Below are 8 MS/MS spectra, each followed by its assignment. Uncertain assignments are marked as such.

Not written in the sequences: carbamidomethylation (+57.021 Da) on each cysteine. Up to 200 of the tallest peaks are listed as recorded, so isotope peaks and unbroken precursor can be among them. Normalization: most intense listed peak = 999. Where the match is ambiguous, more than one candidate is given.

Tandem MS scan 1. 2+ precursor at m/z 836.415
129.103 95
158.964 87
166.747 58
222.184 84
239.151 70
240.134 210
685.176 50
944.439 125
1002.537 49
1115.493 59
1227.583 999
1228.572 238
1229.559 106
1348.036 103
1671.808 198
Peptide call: TSQKPVSPEEGEEVR
Confidence: 0.60
Next best: anything else, probability 0.40
Interpreted peaks: y11 1227.583, precursor 1671.808, y8 944.439

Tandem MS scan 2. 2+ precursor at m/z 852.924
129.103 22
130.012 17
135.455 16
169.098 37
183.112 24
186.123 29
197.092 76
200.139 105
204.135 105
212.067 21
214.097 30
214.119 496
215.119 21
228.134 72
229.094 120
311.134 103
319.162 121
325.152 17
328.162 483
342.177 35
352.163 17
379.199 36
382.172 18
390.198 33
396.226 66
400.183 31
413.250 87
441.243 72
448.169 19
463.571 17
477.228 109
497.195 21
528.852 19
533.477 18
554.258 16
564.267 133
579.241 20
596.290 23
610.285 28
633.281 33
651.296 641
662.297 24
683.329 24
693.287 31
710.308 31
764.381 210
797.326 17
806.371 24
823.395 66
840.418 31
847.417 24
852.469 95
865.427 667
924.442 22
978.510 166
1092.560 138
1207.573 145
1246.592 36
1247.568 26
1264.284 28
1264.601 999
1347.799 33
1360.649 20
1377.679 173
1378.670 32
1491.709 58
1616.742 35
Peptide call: VNNLGDNITISSSADGK
Confidence: 0.99
PTMs: none; Backbone bonds with an ion: 14 of 16; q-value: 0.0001; Protein match: 60S ribosomal protein L22 (BJF96_g2677, A0A2J8CB22)
Interpreted peaks: y13 1264.601, y9 865.427, y7 651.296, b2 214.119, b3 328.162, y8 764.381, y14 1377.679, y10 978.510, y12 1207.573, y11 1092.560, y6 564.267, y3 319.162, internal-NN 229.094, y5 477.228, internal-NL-28 200.139, y2 204.135, b3-17 311.134, a4 413.250, b2-17 197.092, internal-NL 228.134, b4 441.243, b8-17 823.395, y15 1491.709, y13-18 1246.592, internal-NNL 342.177, y7-18 633.281, y4 390.198, y14 isotope 1378.670, b8 840.418, b7-17 710.308, internal-NLGD 400.183, a2 186.123, y13-17 1247.568, y9-18 847.417, b9-17 924.442, y1-18 129.103, y14-17 1360.649

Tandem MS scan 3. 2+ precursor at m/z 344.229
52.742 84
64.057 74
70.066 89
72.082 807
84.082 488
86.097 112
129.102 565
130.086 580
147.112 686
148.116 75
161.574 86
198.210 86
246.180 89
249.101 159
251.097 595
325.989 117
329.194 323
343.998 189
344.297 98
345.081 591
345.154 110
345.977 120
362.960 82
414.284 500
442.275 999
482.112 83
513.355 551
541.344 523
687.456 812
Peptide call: KGAKGVK
Confidence: 0.45
Next best: anything else, probability 0.55
Interpreted peaks: b5 442.275, precursor 687.456, imm. V 72.082, y1 147.112, y1-17 130.086, y1-18 129.102, b6 541.344, a5 414.284, imm. K-17 84.082, y2 246.180, y1 isotope 148.116

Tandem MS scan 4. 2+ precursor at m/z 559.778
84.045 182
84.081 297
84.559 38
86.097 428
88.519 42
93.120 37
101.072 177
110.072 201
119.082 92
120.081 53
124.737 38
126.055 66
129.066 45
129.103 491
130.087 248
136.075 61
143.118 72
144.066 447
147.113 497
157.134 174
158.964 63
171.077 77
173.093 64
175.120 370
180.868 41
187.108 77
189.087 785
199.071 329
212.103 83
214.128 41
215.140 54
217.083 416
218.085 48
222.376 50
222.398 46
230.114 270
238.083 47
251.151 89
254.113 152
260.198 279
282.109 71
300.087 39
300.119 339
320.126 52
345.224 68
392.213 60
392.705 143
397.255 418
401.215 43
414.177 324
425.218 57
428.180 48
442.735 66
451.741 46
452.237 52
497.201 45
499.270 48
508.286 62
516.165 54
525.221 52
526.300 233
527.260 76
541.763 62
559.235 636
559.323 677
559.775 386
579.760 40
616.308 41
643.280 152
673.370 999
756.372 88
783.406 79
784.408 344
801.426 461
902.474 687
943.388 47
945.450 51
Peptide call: DTTQFEHIK
Confidence: 0.99
PTMs: none; Backbone bonds with an ion: 7 of 8; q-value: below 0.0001; Protein match: GST C-terminal domain-containing protein (BJF96_g2439, A0A2J8DIH4)
Interpreted peaks: y5 673.370, a2 189.087, y7 902.474, y1 147.113, y1-18 129.103, y6 801.426, imm. L/I 86.097, y3 397.255, b2 217.083, precursor^2 559.775, y6-17 784.408, b3-18 300.119, b2-18 199.071, internal-FEH 414.177, imm. K-17 84.081, y2 260.198, internal-TQ 230.114, y1-17 130.087, y4 526.300, imm. H 110.072, imm. E-18 84.045, imm. Q 101.072, y6-17^2 392.705, internal-HI 251.151, internal-TQ-18 212.103, internal-FEHI 527.260, y7-18^2 442.735, y4-18 508.286, y6-18^2 392.213, imm. F 120.081, b2 isotope 218.085, b4-18 428.180, y7^2 451.741, y6^2 401.215

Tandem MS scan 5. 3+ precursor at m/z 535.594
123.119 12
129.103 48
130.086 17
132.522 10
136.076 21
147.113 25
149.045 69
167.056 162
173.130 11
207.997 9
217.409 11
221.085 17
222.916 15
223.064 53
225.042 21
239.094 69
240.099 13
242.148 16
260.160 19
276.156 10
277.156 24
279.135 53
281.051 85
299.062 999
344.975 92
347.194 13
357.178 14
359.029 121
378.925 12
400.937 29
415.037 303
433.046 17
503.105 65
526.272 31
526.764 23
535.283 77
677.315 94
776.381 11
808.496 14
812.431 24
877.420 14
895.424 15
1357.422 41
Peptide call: LQDIEETVGDSAAEK
Confidence: 0.90
PTMs: none; Backbone bonds with an ion: 8 of 14; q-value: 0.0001; Protein match: Glutamate synthase [NADH] (BJF96_g897, A0AA44WRF6)
Interpreted peaks: y7 677.315, y1-18 129.103, y1 147.113, y1-17 130.086, b2 242.148, b3 357.178, y9 877.420, y3 347.194, y8 776.381, y2 276.156

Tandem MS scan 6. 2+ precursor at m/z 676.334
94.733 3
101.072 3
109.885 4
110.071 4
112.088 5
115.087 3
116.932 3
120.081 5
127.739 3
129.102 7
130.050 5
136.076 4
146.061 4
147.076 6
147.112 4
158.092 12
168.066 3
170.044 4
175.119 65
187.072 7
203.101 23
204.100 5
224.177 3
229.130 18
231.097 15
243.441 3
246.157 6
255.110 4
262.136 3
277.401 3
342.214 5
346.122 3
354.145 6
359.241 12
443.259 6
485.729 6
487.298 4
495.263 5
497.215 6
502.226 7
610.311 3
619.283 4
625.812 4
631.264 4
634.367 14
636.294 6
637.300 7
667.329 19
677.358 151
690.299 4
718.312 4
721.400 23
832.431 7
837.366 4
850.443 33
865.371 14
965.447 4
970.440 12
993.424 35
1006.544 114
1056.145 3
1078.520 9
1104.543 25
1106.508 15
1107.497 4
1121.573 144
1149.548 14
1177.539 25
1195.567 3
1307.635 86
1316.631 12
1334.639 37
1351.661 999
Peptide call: TEDRESFQLAR
Confidence: 0.99
PTMs: none; Backbone bonds with an ion: 10 of 10; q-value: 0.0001; Protein match: Cystathionine beta-synthase (BJF96_g3235, A0A444RSI8)
Interpreted peaks: precursor 1351.661, y9 1121.573, y8 1006.544, y1 175.119, b8 993.424, y7 850.443, y9-17 1104.543, b10 1177.539, a2 203.101, y6 721.400, precursor-18^2 667.329, y2-17 229.130, b2 231.097, b9 1106.508, b7 865.371, a10 1149.548, y5 634.367, y3 359.241, y1-17 158.092, a9 1078.520, b4 502.226, y7-18 832.431, y2 246.157, b8^2 497.215, y3-17 342.214, imm. F 120.081, y8-17^2 495.263, imm. R-17 112.088, y10^2 625.812, b5 631.264, y4 487.298, b3 346.122, imm. Q 101.072

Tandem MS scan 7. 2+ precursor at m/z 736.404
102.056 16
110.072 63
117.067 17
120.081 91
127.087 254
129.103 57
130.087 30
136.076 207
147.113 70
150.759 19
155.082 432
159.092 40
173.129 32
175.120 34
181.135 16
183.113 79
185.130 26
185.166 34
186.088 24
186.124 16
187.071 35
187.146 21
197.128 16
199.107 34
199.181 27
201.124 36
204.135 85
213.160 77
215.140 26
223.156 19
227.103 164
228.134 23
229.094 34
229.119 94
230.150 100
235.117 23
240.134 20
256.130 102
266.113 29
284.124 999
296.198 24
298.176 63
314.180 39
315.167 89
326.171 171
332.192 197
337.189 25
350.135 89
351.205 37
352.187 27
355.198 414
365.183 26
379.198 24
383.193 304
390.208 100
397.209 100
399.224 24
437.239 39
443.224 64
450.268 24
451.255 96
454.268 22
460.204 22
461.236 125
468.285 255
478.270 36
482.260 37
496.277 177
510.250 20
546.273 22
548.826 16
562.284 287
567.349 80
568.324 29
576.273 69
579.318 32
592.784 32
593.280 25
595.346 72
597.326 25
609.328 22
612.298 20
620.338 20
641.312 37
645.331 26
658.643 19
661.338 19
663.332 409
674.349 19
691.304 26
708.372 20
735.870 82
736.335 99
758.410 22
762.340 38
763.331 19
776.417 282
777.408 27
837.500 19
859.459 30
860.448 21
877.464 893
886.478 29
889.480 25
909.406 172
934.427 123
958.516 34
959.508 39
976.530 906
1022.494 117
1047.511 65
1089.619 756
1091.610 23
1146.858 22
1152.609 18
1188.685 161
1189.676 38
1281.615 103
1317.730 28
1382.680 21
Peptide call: GPEVLVTLTTEQGK
Confidence: 0.99
PTMs: none; Backbone bonds with an ion: 12 of 13; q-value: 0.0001; Protein match: VWFA domain-containing protein (BJF96_g2306, A0A2J8EAV3)
Interpreted peaks: b3 284.124, y9 976.530, y8 877.464, y10 1089.619, b2 155.082, a4 355.198, y6 663.332, b4 383.193, y5 562.284, y7 776.417, a5 468.285, a2 127.087, y3 332.192, b5 496.277, internal-PEV 326.171, internal-PE 227.103, y11 1188.685, y4 461.236, a3 256.130, internal-EV 229.119, y3-17 315.167, y2 204.135, a6 567.349, internal-VT-18 183.113, internal-VL 213.160, b6 595.346, y1 147.113, y4-18 443.224, y1-18 129.103, y9-17 959.508, y3-18 314.180, internal-VT 201.124, b5-18 478.270, internal-PE-28 199.107, internal-VL-28 185.166, y9-18 958.516, internal-VT-28 173.129, y1-17 130.087, y8-18 859.459, b3-18 266.113, y12 1317.730, internal-TL 215.140, b4-18 365.183, internal-QG 186.088, y7-18 758.410, internal-TTEQ 460.204, internal-TL-28 187.146, imm. E 102.056, y2-18 186.124, internal-TL-18 197.128

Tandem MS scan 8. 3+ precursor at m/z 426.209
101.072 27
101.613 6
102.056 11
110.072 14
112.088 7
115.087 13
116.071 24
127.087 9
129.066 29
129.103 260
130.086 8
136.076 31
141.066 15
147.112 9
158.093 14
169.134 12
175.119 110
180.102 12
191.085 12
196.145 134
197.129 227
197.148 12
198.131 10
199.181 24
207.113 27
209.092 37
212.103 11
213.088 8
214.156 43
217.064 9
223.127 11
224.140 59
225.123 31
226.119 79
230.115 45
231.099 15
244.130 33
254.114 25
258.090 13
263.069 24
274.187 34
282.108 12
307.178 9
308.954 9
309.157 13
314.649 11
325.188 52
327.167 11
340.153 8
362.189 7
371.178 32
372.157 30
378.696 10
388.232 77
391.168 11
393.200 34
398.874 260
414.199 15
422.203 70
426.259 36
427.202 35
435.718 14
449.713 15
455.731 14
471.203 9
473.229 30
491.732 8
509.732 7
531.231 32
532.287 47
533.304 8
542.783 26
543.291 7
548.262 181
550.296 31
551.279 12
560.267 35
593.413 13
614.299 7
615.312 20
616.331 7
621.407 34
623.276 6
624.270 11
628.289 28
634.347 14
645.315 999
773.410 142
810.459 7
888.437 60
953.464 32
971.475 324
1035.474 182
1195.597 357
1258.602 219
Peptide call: QLM[Oxidation]DKPCNVR
Confidence: 0.99
PTMs: oxidation on M3; Backbone bonds with an ion: 8 of 9; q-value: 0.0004; Protein match: Elongation factor 2 (BJF96_g2398, A0A2J8CTE7)
Interpreted peaks: y5 645.315, y8-64 971.475, y8 1035.474, y4 548.262, y6 773.410, y1 175.119, y3 388.232, y7 888.437, b2-18 224.140, b3-64 325.188, a2 214.156, y2 274.187, internal-DK 244.130, b3-18 371.178, y4-17 531.231, b2-17 225.123, b3-17 372.157, y5-17 628.289, a1 101.072, internal-M[Oxidation]D 263.069, y7-18^2 435.718, y1-17 158.093, internal-PC 258.090, y5-17^2 314.649, internal-M[Oxidation]DK 391.168, y6-17^2 378.696, internal-PCNV 471.203, imm. R-17 112.088, y8-17^2 509.732, b5-18 614.299

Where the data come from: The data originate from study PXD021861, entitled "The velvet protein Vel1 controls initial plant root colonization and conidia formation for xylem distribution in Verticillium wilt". The sample is from Verticillium dahliae JR2. The study characterises the four velvet proteins of the plant-pathogenic fungus Verticillium dahliae (Vel1, Vel2, Vel3, Vos1) in development, secondary metabolism and tomato infection. For the proteomics part, GFP-tagged velvet proteins were affinity-purified from vegetative mycelium with GFP-Trap beads and compared with free GFP and wild-type controls to find interaction partners. Digested with trypsin. Acquisition was done on Q Exactive HF. The peak lists were processed by MaxQuant, which moves fragments of known charge to their 1+ m/z.